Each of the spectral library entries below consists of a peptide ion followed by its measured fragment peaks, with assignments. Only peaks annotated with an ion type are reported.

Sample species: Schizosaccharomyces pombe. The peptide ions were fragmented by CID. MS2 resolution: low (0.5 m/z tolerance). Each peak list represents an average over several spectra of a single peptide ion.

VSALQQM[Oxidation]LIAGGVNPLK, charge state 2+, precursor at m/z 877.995
[
357.40 | 17 y3+
454.40 | 7 y4-NH3+
471.30 | 31 y4+
627.40 | 23 y6+ or b6+
684.40 | 91 y7+
685.40 | 19 y7+ 13C
749.60 | 13 y14++
755.50 | 100 y8+
859.50 | 16 a8+
981.50 | 25 y10+
1000.50 | 34 b9+
1001.40 | 11 b9+ 13C
1053.60 | 12 b10-H2O+
1071.60 | 35 b10+
1072.50 | 12 b10+ 13C
1128.60 | 32 y11+
1129.70 | 14 y11+ 13C
1185.70 | 8 b12+
1239.60 | 9 y12-NH3+
1256.60 | 27 y12+
1257.70 | 13 y12+ 13C
1267.60 | 9 b13-NH3+
1284.70 | 37 b13+
1285.60 | 13 b13+ 13C
1384.80 | 14 y13+
1385.80 | 7 y13+ 13C
1398.60 | 37 b14+
1399.70 | 18 b14+ 13C
1608.70 | 14 b16+
]
Reliability: 99%

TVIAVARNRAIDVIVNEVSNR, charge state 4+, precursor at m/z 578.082
[
376.30 | 23 y3+
377.30 | 3 y3+ 13C
475.30 | 24 y4+
476.40 | 4 y4+ 13C
604.40 | 9 y5+
605.50 | 4 y5+ 13C
612.70 | 30 b17+++
645.60 | 10 b18+++
690.70 | 28 b13++
718.50 | 13 y6+
719.40 | 3 y6+ 13C
747.20 | 100 b14++
796.80 | 62 b15++
817.60 | 3 y7+
853.80 | 16 b16++
918.30 | 25 b17++
]
Reliability: 99%

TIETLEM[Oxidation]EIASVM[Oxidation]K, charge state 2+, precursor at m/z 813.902
[
294.20 | 10 y2+
393.40 | 11 y3+
480.40 | 100 y4+
481.40 | 14 y4+ 13C
533.30 | 9 y5-H2O+
551.30 | 40 y5+
552.20 | 7 y5+ 13C
646.40 | 13 y6-H2O+
664.40 | 12 y6+
706.80 | 14 y12++
804.90 | 29 prec-H2O++
940.40 | 16 y8+
945.40 | 9 b8-H2O+
963.40 | 10 b8+
1058.50 | 23 b9-H2O+
1059.50 | 9 b9-H2O+ 13C
1069.50 | 23 y9+
1070.60 | 8 y9+ 13C
1076.60 | 23 b9+
1147.50 | 57 b10+
1148.50 | 17 b10+ 13C
1234.50 | 8 b11+
1283.70 | 17 y11+
1315.70 | 15 b12-H2O+
1412.80 | 8 y12+
1480.60 | 12 b13+
]
Reliability: 99%

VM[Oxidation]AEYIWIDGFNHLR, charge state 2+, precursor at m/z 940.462
[
723.50 | 15 b6+
743.40 | 71 y6+
744.40 | 32 y6+ 13C
817.60 | 14 y13++
858.50 | 62 y7+
859.40 | 22 y7+ 13C
891.50 | 14 b7-H2O+
909.50 | 36 b7+
971.60 | 38 y8+
972.60 | 19 y8+ 13C
1022.60 | 9 b8+
1137.60 | 14 b9+
1140.70 | 9 y9-NH3+
1157.50 | 100 y9+
1158.50 | 54 y9+ 13C
1433.80 | 19 y11+
1434.70 | 15 y11+ 13C
]
Reliability: 99%